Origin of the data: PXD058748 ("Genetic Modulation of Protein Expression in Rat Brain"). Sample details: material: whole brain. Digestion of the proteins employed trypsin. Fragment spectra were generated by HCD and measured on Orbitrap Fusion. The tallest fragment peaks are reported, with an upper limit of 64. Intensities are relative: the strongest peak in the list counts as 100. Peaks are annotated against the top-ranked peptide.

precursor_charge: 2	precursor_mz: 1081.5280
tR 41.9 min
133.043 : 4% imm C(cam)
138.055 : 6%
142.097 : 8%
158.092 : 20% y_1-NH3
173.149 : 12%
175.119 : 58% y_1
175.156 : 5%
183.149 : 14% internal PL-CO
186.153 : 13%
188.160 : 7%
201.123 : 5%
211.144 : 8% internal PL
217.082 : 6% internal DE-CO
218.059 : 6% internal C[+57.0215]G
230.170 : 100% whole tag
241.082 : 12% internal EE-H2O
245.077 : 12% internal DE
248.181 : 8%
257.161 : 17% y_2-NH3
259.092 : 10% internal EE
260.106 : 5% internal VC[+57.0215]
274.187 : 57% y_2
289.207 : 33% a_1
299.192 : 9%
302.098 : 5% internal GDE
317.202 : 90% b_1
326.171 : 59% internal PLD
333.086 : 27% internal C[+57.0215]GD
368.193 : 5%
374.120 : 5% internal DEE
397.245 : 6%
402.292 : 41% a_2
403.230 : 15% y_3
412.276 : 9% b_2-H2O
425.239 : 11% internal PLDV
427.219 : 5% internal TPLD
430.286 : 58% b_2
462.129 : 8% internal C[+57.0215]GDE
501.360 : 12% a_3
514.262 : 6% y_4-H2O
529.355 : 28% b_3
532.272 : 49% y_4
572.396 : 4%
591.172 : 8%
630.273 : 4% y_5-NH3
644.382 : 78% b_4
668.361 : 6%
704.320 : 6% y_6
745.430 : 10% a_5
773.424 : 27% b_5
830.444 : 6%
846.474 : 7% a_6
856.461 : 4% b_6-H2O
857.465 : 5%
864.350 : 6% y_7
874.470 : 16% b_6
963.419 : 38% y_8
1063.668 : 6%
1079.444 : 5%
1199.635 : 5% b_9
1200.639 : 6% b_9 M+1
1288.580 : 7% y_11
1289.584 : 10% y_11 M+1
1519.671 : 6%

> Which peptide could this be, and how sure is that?
1) [+229.1629]-SLVDETPLDVC[+57.0215]GDEEVR (99%)